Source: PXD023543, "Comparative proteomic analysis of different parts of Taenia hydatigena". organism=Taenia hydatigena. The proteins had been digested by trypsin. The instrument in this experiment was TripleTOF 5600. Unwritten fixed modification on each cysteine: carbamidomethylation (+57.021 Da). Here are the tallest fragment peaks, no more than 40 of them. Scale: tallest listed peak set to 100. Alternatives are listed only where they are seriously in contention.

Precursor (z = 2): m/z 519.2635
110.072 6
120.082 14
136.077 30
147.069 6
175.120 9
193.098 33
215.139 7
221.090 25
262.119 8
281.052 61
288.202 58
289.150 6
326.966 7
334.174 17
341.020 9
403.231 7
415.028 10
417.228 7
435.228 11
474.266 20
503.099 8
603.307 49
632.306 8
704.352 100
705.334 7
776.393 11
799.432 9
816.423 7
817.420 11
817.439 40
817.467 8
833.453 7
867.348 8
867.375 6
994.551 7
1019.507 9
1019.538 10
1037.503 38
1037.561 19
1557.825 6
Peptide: GYLTEADLR
Conf.: very high, 99%
PTMs: none
Molecular formula: C45H72N12O16
Monoisotopic mass: 1036.5189 Da
Intensity explained: 58%
Bond coverage: 7 of 8
Neutral mass: 1036.512 Da
Order taken from the database: G1-Y2
Assignments: 704.352 [y6], 288.202 [y2], 603.307 [y5], 817.439 [y7], 193.098 [a2], 136.077 [Y immonium], 221.090 [b2], 474.266 [y4], 334.174 [b3], 435.228 [b4], 799.432 [y7-H2O], 175.120 [y1], 215.139 [int LT], 403.231 [y3]